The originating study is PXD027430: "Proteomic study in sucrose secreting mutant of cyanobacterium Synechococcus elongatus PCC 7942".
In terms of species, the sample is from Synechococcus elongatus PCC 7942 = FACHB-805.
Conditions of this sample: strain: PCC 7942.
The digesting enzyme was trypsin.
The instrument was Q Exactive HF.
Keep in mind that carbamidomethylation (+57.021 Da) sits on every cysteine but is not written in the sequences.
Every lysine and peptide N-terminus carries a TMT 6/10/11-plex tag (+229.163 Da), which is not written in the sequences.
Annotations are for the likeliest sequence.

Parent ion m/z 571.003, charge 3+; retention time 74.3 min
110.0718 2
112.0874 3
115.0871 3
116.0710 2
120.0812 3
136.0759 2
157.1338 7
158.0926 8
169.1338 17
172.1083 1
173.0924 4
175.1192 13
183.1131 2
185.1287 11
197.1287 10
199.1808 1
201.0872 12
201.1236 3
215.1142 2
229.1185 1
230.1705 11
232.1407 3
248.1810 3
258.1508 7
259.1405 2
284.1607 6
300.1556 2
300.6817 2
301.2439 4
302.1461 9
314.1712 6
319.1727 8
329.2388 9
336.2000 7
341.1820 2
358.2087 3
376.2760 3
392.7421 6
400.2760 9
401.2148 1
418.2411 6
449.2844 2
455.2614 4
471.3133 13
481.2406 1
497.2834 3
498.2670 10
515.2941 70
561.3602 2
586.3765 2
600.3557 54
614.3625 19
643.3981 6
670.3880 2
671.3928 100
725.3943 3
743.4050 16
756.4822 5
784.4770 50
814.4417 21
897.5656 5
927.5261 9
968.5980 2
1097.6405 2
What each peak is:
imm. R-NH3 112.0874
internal AI-CO 157.1338
y1-NH3 158.0926
internal VP-CO 169.1338
internal AE-CO 173.0924
y1 175.1192
internal AI 185.1287
internal VP 197.1287
internal AE 201.0872
internal EV-CO 201.1236
y2-NH3 215.1142
internal EV 229.1185
intact tag 230.1705
y2 232.1407
y5^2 258.1508
internal PVS 284.1607
internal AEV 300.1556
a1 301.2439
y3-NH3 302.1461
internal EAI 314.1712
y3 319.1727
b1 329.2388
internal PVSG 341.1820
b2 400.2760
y4-NH3 401.2148
y4 418.2411
y9-H2O^2 455.2614
b3 471.3133
y5-H2O 497.2834
y5-NH3 498.2670
y5 515.2941
b4 600.3557
y6 614.3625
a5 643.3981
b5 671.3928
y7-H2O 725.3943
y7 743.4050
a6 756.4822
b6 784.4770
y8 814.4417
b7 897.5656
y9 927.5261
b8 968.5980
b9 1097.6405
Candidate: VAAEAILAEVPVSGR [0.99]
Modifications: only the fixed ones; Molecular formula: C73[13C]4H132N19[15N]O23; Calculated monoisotopic mass: 1709.9879 Da; Matched intensity: 92%; Backbone bonds with an ion: 14 of 14; Observed mass: 1709.987 Da; Order taken from the database: none